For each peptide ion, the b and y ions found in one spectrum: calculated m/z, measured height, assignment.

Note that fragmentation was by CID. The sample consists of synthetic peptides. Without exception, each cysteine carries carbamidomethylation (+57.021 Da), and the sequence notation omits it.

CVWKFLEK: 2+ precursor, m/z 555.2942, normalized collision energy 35
850.482 | 1000 <y6> / 536.308 | 275 <y4> / 963.476 | 245 <b7> / 664.403 | 245 <y5>
260.106 | 189 <b2> / 834.433 | 147 <b6> / 446.186 | 120 <b3> / 389.239 | 68 <y3>
721.349 | 60 <b5> / 276.155 | 59 <y2> / 425.745 | 56 <y6^2> / 475.279 | 51 <y7^2>
482.241 | 33 <b7^2> / 949.551 | 27 <y7> / 574.281 | 24 <b4> / 417.720 | 20 <b6^2>
361.178 | 5 <b5^2> / 287.644 | 4 <b4^2>

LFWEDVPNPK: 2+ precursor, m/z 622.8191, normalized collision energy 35
984.479 | 1000 <y8> / 455.261 | 714 <y4> / 669.357 | 508 <y6> / 798.399 | 459 <y7>
790.377 | 416 <b6> / 261.160 | 234 <b2> / 554.330 | 205 <y5> / 576.282 | 177 <b4>
691.309 | 129 <b5> / 447.239 | 122 <b3> / 244.166 | 83 <y2> / 1001.473 | 78 <b8>
358.208 | 36 <y3> / 887.430 | 26 <b7> / 1131.547 | 21 <y9> / 492.743 | 17 <y8^2>
1098.526 | 6 <b9> / 335.182 | 4 <y6^2> / 399.703 | 1 <y7^2> / 277.668 | 1 <y5^2>

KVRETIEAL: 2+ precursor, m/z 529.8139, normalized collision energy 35
464.267 | 1000 <b8^2> / 428.748 | 315 <b7^2> / 856.489 | 149 <b7> / 727.446 | 121 <b6>
927.526 | 64 <b8> / 203.139 | 59 <y2> / 930.525 | 45 <y8> / 364.227 | 43 <b6^2>
831.457 | 29 <y7> / 513.314 | 28 <b4> / 384.272 | 25 <b3> / 614.362 | 19 <b5>
332.182 | 17 <y3> / 445.266 | 6 <y4> / 675.356 | 3 <y6> / 546.313 | 3 <y5>
228.171 | 3 <b2> / 257.161 | 1 <b4^2>

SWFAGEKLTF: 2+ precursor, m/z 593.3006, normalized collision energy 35
912.483 | 1000 <y8> / 1020.515 | 773 <b9> / 694.377 | 758 <y6> / 274.119 | 660 <b2>
919.467 | 641 <b8> / 765.414 | 625 <y7> / 510.761 | 614 <b9^2> / 421.187 | 390 <b3>
492.224 | 386 <b4> / 267.134 | 341 <y2> / 508.313 | 152 <y4> / 678.288 | 148 <b6>
806.383 | 116 <b7> / 637.356 | 105 <y5> / 456.745 | 91 <y8^2> / 549.246 | 86 <b5>
460.237 | 44 <b8^2> / 380.218 | 35 <y3> / 403.695 | 16 <b7^2> / 383.211 | 8 <y7^2>
166.086 | 8 <y1> / 319.181 | 2 <y5^2>

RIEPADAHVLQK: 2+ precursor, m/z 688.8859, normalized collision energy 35
615.833 | 1000 <b11^2> / 495.262 | 770 <b9^2> / 682.352 | 704 <b6> / 445.728 | 562 <b8^2>
989.516 | 471 <b9> / 1102.600 | 338 <b10> / 551.804 | 300 <b10^2> / 388.255 | 219 <y3>
978.537 | 195 <y9> / 399.235 | 192 <b3> / 695.420 | 182 <y6> / 890.448 | 173 <b8>
487.324 | 170 <y4> / 753.389 | 161 <b7> / 496.288 | 94 <b4> / 624.383 | 91 <y5>
275.171 | 78 <y2> / 567.325 | 60 <b5> / 1230.659 | 44 <b11> / 270.192 | 33 <b2>
610.835 | 23 <y11^2> / 1220.663 | 21 <y11> / 810.447 | 16 <y7> / 441.246 | 15 <y8^2>
377.198 | 9 <b7^2> / 554.293 | 9 <y10^2> / 1107.579 | 8 <y10> / 881.484 | 6 <y8>
348.214 | 4 <y6^2>

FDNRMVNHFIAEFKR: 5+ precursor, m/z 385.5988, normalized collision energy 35
225.645 | 1000 <y3^2> / 673.327 | 254 <b11^2> / 304.176 | 193 <y7^3> / 455.761 | 189 <y7^2>
637.809 | 173 <b10^2> / 175.119 | 170 <y1> / 263.103 | 163 <b2> / 664.287 | 154 <b5>
290.166 | 138 <y4^2> / 581.267 | 131 <b9^2> / 581.312 | 131 <y9^2> / 492.235 | 129 <b12^3>
325.685 | 119 <y5^2> / 507.732 | 115 <b8^2> / 338.824 | 109 <b8^3> / 303.214 | 101 <y2>
420.900 | 86 <y10^3> / 464.580 | 81 <y11^3> / 650.362 | 74 <y5> / 450.282 | 72 <y3>
217.459 | 70 <y5^3> / 579.325 | 65 <y4> / 425.541 | 55 <b10^3> / 449.221 | 50 <b11^3>
377.146 | 47 <b3> / 439.203 | 40 <b7^2> / 267.127 | 38 <b4^2> / 524.290 | 24 <y8^2>
255.154 | 17 <y6^3> / 516.614 | 16 <y12^3> / 533.247 | 14 <b4> / 737.848 | 13 <b12^2>
877.398 | 10 <b7> / 541.258 | 10 <b13^3> / 630.846 | 9 <y10^2> / 763.356 | 9 <b6>
763.446 | 9 <y6> / 387.847 | 6 <b9^3> / 387.877 | 6 <y9^3> / 592.970 | 5 <y14^3>
193.780 | 2 <y4^3> / 152.111 | 2 <y2^2> / 696.366 | 2 <y11^2> / 910.515 | 1 <y7>
1014.457 | 1 <b8> / 875.430 | 1 <b14^2>

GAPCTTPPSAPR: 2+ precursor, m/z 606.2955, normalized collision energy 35
542.266 | 1000 <y10^2> / 624.346 | 226 <y6> / 588.245 | 160 <b6> / 725.394 | 35 <y7>
487.197 | 28 <b5> / 826.442 | 25 <y8> / 940.419 | 20 <b10> / 272.172 | 15 <y2>
386.149 | 8 <b4> / 343.209 | 8 <y3> / 869.382 | 8 <b9> / 527.294 | 8 <y5>
986.472 | 5 <y9> / 782.350 | 5 <b8> / 1083.525 | 4 <y10> / 685.297 | 3 <b7>
577.785 | 2 <y11^2> / 430.241 | 2 <y4> / 1037.472 | 2 <b11> / 226.119 | 1 <b3>
175.119 | 1 <y1> / 493.740 | 1 <y9^2> / 363.201 | 1 <y7^2>

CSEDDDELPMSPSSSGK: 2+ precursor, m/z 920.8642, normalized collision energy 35
877.408 | 1000 <y9> / 964.320 | 315 <b8> / 562.283 | 139 <y6> / 990.492 | 117 <y10>
649.315 | 113 <y7> / 1279.445 | 84 <b11> / 1192.413 | 59 <b10> / 851.236 | 47 <b7>
722.193 | 35 <b6> / 1234.562 | 35 <y12> / 1119.535 | 34 <y11> / 1464.616 | 22 <y14>
607.166 | 22 <b5> / 780.356 | 19 <y8> / 1349.589 | 18 <y13> / 492.139 | 15 <b4>
1593.658 | 11 <y15> / 377.113 | 8 <b3> / 1061.373 | 8 <b9> / 378.198 | 7 <y4>
1637.594 | 6 <b15> / 797.333 | 6 <y15^2> / 465.230 | 6 <y5> / 675.298 | 5 <y13^2>
1550.562 | 4 <b14> / 1694.616 | 4 <b16> / 1463.530 | 4 <b13> / 560.271 | 4 <y11^2>
840.849 | 4 <y16^2> / 1376.498 | 3 <b12> / 291.166 | 3 <y3> / 439.208 | 2 <y9^2>

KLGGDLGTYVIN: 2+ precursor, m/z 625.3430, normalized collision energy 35
1004.541 | 1000 <b10> / 1117.625 | 731 <b11> / 559.316 | 656 <b11^2> / 502.774 | 496 <b10^2>
246.145 | 208 <y2> / 905.473 | 205 <b9> / 742.409 | 104 <b8> / 584.340 | 98 <b6>
508.277 | 66 <y4> / 666.346 | 56 <y6> / 471.256 | 43 <b5> / 345.213 | 42 <y3>
779.430 | 34 <y7> / 453.240 | 30 <b9^2> / 641.362 | 26 <b7> / 1008.500 | 23 <y10>
609.324 | 20 <y5> / 242.186 | 17 <b2> / 951.478 | 7 <y9> / 1121.584 | 7 <y11>
356.229 | 6 <b4> / 894.457 | 6 <y8> / 299.208 | 4 <b3> / 321.184 | 1 <b7^2>

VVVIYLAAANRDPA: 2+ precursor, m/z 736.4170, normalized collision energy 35
1285.726 | 1000 <b12> / 643.316 | 344 <y6> / 643.367 | 344 <b12^2> / 1170.699 | 305 <b11>
900.555 | 267 <b9> / 572.279 | 252 <y5> / 829.518 | 225 <b8> / 691.893 | 217 <b13^2>
714.353 | 202 <y7> / 758.481 | 139 <b7> / 302.135 | 123 <y3> / 687.444 | 110 <b6>
785.390 | 99 <y8> / 458.236 | 97 <y4> / 1014.598 | 49 <b10> / 1061.537 | 44 <y10>
898.474 | 44 <y9> / 574.360 | 44 <b5> / 585.853 | 35 <b11^2> / 411.297 | 23 <b4>
298.213 | 21 <b3> / 637.349 | 16 <y12^2> / 587.814 | 15 <y11^2> / 1174.621 | 11 <y11>
1273.690 | 7 <y12> / 531.272 | 3 <y10^2> / 449.741 | 1 <y9^2>